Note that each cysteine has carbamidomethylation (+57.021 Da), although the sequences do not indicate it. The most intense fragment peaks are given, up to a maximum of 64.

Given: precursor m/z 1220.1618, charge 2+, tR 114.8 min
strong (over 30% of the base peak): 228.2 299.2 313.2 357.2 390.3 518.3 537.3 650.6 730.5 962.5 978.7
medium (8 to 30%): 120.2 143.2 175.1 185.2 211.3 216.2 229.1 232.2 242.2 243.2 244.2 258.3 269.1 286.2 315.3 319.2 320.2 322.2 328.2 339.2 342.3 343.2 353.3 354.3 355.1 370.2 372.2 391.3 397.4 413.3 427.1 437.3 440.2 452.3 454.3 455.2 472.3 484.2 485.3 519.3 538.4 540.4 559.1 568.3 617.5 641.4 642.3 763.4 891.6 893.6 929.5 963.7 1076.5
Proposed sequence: INAVSPGNNALQNALAQLLFASGR
P(correct): 99%
Next best: none
Theoretical neutral mass: 2438.3030 Da
Precursor error: +2.5 ppm
Explained intensity: 28%
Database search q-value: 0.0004
Measured neutral mass: 2438.309 Da
Stretches of unproven order: I1-N2, V4-S5, G7-L15
Explained peaks:
y1: 175.1
y2: 232.2
y3: 319.2
y4: 390.3
y5: 537.3
y6: 650.6
y7: 763.4
y8: 891.6
y9: 962.5
y18 2+: 929.5
b2: 228.2
b3: 299.2
b5: 485.3
Imm-F: 120.2
y9 iso1: 963.7

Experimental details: The sample originates from Salmonella phage SPN3US. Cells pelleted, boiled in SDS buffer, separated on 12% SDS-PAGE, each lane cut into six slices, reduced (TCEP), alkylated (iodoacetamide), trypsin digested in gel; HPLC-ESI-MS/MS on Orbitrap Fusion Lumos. Sample details: material: cells; medium: M9CA medium with glucose. Proteins were proteolysed with trypsin. Spectra from Orbitrap Fusion Lumos. Fragments were measured at unit resolution, so match them within 0.5 m/z.